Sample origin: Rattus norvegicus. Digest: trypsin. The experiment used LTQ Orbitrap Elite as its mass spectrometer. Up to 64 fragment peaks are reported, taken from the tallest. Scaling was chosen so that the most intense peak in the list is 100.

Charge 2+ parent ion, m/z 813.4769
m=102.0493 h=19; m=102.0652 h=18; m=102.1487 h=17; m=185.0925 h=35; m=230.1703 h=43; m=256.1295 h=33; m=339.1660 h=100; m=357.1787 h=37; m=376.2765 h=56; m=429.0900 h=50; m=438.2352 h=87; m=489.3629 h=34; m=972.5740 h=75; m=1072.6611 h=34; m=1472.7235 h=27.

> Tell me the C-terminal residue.
It is lysine (K).

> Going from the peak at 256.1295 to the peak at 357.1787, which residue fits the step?
The gap equals 101.0492 and corresponds to threonine (T), which has a residue mass of 101.0477.

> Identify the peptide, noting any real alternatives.
[Acetyl]-AAATVVVPAEWIK[TMT6plex], almost certain

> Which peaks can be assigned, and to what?
185.0925	b2
230.1703	intact tag
256.1295	b3
339.1660	b4-H2O
357.1787	b4
376.2765	y1
438.2352	b5-H2O
489.3629	y2
972.5740	y6

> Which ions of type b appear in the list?
b2, b3 and b4.

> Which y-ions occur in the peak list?
y1, y2 and y6.